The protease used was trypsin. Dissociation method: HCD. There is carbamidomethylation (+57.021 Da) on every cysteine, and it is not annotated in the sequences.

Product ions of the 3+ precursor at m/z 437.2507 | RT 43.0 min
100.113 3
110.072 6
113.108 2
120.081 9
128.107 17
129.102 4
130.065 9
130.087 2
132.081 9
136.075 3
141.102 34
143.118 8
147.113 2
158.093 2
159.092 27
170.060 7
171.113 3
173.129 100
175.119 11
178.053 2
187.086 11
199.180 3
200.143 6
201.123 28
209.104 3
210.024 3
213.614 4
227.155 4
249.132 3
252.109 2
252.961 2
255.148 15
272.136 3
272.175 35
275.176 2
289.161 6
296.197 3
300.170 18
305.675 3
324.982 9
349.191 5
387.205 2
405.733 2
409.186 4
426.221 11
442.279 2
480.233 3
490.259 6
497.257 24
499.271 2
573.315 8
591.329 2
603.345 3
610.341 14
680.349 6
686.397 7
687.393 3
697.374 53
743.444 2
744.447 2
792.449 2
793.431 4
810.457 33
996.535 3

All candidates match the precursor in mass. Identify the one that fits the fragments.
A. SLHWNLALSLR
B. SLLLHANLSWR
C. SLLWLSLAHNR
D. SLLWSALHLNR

C
b and y ions matched: 2 for A, 3 for B, 14 for C and 6 for D.

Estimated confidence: high
Fragment assignments:
110.072: imm H
158.093: y1-NH3+
159.092: imm W
173.129: a2+
175.119: y1+
201.123: b2+
209.104: int(AH)
213.614: y3++
249.132: y4++
252.109: int(HN)
272.136: y2-NH3+
272.175: int(LW-CO)
289.161: y2+
296.197: b3-H2O+
300.170: int(LW)
305.675: y5++
349.191: y6++
387.205: int(WLS)
405.733: y7++
426.221: y3+
480.233: y4-NH3+
490.259: y8-NH3++
497.257: y4+
603.345: y10-NH3++
610.341: y5+
680.349: y6-NH3+
697.374: y6+
792.449: y7-H2O+
793.431: y7-NH3+
810.457: y7+
996.535: y8+